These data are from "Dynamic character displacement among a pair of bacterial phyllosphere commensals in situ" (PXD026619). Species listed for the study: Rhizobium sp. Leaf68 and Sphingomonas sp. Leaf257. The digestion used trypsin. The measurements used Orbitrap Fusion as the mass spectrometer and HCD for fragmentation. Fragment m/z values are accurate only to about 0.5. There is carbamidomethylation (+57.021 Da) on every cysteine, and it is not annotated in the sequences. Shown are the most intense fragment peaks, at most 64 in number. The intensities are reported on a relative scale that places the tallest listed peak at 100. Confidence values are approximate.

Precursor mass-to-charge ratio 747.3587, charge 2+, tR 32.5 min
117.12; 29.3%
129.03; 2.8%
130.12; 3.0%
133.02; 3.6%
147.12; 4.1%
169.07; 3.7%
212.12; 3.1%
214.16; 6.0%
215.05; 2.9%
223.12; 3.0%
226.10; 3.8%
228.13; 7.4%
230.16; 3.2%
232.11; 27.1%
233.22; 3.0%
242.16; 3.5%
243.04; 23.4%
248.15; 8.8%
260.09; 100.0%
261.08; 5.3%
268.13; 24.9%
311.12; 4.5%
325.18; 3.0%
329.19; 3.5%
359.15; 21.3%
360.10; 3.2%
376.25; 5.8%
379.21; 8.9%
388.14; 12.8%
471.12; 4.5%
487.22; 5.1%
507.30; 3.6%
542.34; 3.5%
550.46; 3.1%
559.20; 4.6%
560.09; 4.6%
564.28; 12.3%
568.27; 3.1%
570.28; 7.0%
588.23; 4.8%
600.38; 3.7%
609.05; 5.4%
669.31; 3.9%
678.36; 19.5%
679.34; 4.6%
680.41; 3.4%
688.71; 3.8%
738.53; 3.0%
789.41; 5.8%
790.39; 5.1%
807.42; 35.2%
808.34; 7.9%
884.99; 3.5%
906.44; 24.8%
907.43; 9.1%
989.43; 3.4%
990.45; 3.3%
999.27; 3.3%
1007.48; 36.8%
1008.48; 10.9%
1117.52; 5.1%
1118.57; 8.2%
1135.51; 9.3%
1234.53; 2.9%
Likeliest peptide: VCVQTVENGQMTK
Assignment confidence: secure, 99%
Chemical formula: C60H104N18O22S2
Monoisotopic mass: 1492.7014 Da
Explained intensity: 71%
Order taken from the database: V1-C2
Fragment matches:
117.12; 29.3% unassigned
129.03; 2.8% y1-H2O
130.12; 3.0% y1-NH3
133.02; 3.6% unassigned
147.12; 4.1% y1
169.07; 3.7% unassigned
212.12; 3.1% unassigned
214.16; 6.0% unassigned
215.05; 2.9% unassigned
223.12; 3.0% unassigned
226.10; 3.8% unassigned
228.13; 7.4% unassigned
230.16; 3.2% y2-H2O
232.11; 27.1% a2
233.22; 3.0% unassigned
242.16; 3.5% b2-H2O
243.04; 23.4% b2-NH3
248.15; 8.8% y2
260.09; 100.0% b2
261.08; 5.3% unassigned
268.13; 24.9% unassigned
311.12; 4.5% unassigned
325.18; 3.0% unassigned
329.19; 3.5% unassigned
359.15; 21.3% b3
360.10; 3.2% b3 M+1
376.25; 5.8% unassigned
379.21; 8.9% y3
388.14; 12.8% unassigned
471.12; 4.5% unassigned
487.22; 5.1% b4
507.30; 3.6% y4
542.34; 3.5% unassigned
550.46; 3.1% unassigned
559.20; 4.6% unassigned
560.09; 4.6% unassigned
564.28; 12.3% y5
568.27; 3.1% y10 2+
570.28; 7.0% b5-H2O
588.23; 4.8% b5
600.38; 3.7% unassigned
609.05; 5.4% unassigned
669.31; 3.9% b6-H2O
678.36; 19.5% y6
679.34; 4.6% y6 M+1
680.41; 3.4% unassigned
688.71; 3.8% unassigned
738.53; 3.0% p-H2O 2+
789.41; 5.8% y7-H2O
790.39; 5.1% unassigned
807.42; 35.2% y7
808.34; 7.9% y7 M+1
884.99; 3.5% unassigned
906.44; 24.8% y8
907.43; 9.1% y8 M+1
989.43; 3.4% y9-H2O
990.45; 3.3% unassigned
999.27; 3.3% unassigned
1007.48; 36.8% y9
1008.48; 10.9% y9 M+1
1117.52; 5.1% y10-H2O
1118.57; 8.2% y10-NH3
1135.51; 9.3% y10
1234.53; 2.9% y11